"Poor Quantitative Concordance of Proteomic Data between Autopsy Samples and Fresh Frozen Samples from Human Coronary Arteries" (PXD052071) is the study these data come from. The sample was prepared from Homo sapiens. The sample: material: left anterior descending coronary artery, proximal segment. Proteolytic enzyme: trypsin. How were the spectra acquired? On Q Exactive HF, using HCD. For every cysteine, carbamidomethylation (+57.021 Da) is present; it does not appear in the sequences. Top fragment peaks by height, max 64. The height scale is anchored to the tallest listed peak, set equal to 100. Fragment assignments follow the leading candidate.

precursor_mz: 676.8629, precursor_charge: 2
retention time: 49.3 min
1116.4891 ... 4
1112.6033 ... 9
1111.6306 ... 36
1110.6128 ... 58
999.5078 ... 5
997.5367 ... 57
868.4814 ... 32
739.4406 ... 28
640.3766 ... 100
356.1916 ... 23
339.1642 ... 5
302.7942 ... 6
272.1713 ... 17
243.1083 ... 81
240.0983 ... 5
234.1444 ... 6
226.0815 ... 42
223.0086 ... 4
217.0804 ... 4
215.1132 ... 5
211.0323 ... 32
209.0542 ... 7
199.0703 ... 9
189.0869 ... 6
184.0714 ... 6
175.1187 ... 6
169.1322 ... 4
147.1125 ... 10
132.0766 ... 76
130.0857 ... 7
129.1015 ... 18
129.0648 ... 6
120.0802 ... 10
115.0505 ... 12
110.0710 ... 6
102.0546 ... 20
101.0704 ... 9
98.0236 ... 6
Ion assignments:
| m/z | ion |
|---|---|
| 101.0704 | immonium Q |
| 102.0546 | immonium E |
| 175.1187 | y1 |
| 215.1132 | a2 |
| 226.0815 | b2-NH3 |
| 243.1083 | b2 |
| 272.1713 | y2 |
| 339.1642 | b3-NH3 |
| 356.1916 | b3 |
| 640.3766 | y6 |
| 739.4406 | y7 |
| 868.4814 | y8 |
| 997.5367 | y9 |
| 1110.6128 | y10 |
Candidates:
1. NQLEEVPSALPR, secure
Modified residues: none; Chemical formula: C58H97N17O20; Monoisotopic mass: 1351.7096 Da; Precursor error: +1.2 ppm; Explained intensity: 62%; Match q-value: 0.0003; Species: Homo sapiens